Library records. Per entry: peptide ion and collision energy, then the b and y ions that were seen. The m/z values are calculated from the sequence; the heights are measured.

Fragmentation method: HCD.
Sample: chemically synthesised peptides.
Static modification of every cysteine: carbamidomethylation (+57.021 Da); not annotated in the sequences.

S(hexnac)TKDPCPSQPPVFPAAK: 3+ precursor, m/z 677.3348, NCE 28
147.113 11 y1
218.150 10 y2
289.187 3 y3
386.240 58 y4
413.745 46 y8^2
533.308 18 y5
698.358 31 y13^2
729.429 12 y7
819.919 17 y15^2
826.482 100 y8
870.443 3 y16^2
1138.625 35 y11
1395.709 40 y13
1510.736 10 y14

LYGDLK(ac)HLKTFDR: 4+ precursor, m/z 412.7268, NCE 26
175.119 15 y1
269.635 2 y4^2
277.155 5 b2
290.146 4 y2
333.682 6 y5^2
390.224 5 y6^2
400.568 18 y9^3
437.214 10 y3
438.910 13 y10^3
449.203 1 b4
457.917 58 y11^3
458.754 29 y7^2
512.272 36 y12^3
538.262 32 y4
543.806 52 y8^2
600.348 46 y9^2
657.862 34 y10^2
666.357 17 y5
686.373 100 y11^2
779.441 10 y6
869.452 1 b7
916.500 9 y7

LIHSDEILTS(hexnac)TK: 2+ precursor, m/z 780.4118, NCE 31
147.113 6 y1
227.175 5 b2
248.160 8 y2
364.234 47 b3
451.266 5 b4
566.293 100 b5
667.328 5 y10^2
695.336 18 b6
808.420 24 b7
921.504 17 b8
994.530 23 y7
1022.552 11 b9

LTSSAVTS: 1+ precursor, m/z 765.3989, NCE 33
207.098 43 y2
215.139 100 b2
302.171 10 b3
306.166 8 y3
389.203 20 b4
460.240 95 b5
559.309 33 b6
660.356 15 b7

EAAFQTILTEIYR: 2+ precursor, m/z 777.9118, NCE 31
175.119 29 y1
201.087 25 b2
272.124 42 b3
338.182 21 y2
419.193 12 b4
451.266 8 y3
580.309 21 y4
642.353 42 y10^2
648.299 8 b6
681.357 62 y5
794.441 96 y6
907.525 50 y7
1008.572 100 y8
1136.631 54 y9
1283.699 21 y10
1354.737 8 y11